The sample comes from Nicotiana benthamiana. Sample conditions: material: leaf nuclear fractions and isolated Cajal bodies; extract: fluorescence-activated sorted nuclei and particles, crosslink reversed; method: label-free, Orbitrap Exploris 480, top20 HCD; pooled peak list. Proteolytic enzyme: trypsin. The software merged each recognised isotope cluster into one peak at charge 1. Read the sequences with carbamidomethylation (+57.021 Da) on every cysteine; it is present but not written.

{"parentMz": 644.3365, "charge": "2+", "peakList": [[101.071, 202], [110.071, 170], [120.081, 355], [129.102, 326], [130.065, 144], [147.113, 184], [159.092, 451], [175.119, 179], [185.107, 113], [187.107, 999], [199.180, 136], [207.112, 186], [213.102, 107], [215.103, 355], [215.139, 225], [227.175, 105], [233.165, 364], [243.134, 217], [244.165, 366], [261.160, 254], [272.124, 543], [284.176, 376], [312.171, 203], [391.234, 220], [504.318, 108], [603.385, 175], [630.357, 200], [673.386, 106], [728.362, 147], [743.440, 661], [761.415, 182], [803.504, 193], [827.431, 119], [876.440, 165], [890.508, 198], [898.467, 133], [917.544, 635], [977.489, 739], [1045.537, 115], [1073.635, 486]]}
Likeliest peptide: (ac)-SLFAVSAIM(ox)YK
Estimated confidence: very weak
Identified fragments:
- imm F, 120.081
- y1-H2O, 129.102
- y1, 147.113
- a2, 215.139
- b2, 243.134
- y6, 728.362
- y7, 827.431
- y8, 898.467
- y9, 1045.537